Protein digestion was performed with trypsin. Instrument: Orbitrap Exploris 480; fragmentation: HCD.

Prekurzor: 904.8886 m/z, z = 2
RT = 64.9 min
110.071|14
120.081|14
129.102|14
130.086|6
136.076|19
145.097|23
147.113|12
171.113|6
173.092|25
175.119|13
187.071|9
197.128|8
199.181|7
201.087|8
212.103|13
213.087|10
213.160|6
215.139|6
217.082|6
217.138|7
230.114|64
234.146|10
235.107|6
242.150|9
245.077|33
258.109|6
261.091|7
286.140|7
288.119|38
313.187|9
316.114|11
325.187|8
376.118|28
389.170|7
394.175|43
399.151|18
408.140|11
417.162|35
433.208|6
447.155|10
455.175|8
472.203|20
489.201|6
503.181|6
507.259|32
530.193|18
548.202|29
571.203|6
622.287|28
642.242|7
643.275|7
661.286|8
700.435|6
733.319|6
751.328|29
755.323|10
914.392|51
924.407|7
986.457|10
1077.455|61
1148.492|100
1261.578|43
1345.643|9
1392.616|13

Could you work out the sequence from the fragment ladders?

The precursor appears at m/z 904.8886 with charge 2+; its neutral mass is 1807.763 Da.

y series read C-terminus first; origin at water plus a proton (19.018):
y1 147.113: +128.095 = K
y2 234.146: +87.033 = S
y3 394.175: +160.029 = C(+57.02)
y4 507.259: +113.084 = L/I
y5 622.287: +115.028 = D
y6 751.328: +129.041 = E
y7 914.392: +163.064 = Y
y8 1077.455: +163.063 = Y
y9 1148.492: +71.037 = A
y10 1261.578: +113.086 = L/I
y11 1392.616: +131.038 = M
Delta mass, final y ion to intact peptide (MH+): 416.15 = a gap, not read here

Stepping through the b ions from the N-terminus, beginning from a proton (1.007):
b2 173.092: +172.085 = perhaps A + T (order unknown)
b3 288.119: +115.027 = D
b4 417.162: +129.043 = E
b5 548.202: +131.040 = M
b6 661.286: +113.084 = L/I

The steps fix [172.085 Da]DEMLAYYEDLC(cam)SK, where a mass stands for residues that they leave open. Mass does not tell L from I, so L stands for either.

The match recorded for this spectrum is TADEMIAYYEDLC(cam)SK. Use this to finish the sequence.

Gap 172.085 -> TA (172.085)
Peptide mass: 1807.764 Da (calculated).

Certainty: 99%
Annotated peaks: 129.102 (y1-H2O) | 130.086 (y1-NH3) | 136.076 (immonium Y) | 145.097 (a2) | 147.113 (y1) | 173.092 (b2) | 187.071 (AD internal) | 217.082 (DE-CO internal) | 234.146 (y2) | 235.107 (AY internal) | 245.077 (DE internal) | 261.091 (EM internal) | 288.119 (b3) | 316.114 (ADE internal) | 376.118 (DEM internal) | 394.175 (y3) | 399.151 (b4-H2O) | 408.140 (YED internal) | 417.162 (b4) | 447.155 (ADEM internal) | 489.201 (DEMI internal) | 507.259 (y4) | 530.193 (b5-H2O) | 548.202 (b5) | 571.203 (YYED internal) | 622.287 (y5) | 643.275 (b6-H2O) | 661.286 (b6) | 733.319 (y6-H2O) | 751.328 (y6) | 914.392 (y7) | 1077.455 (y8) | 1148.492 (y9) | 1261.578 (y10) | 1392.616 (y11)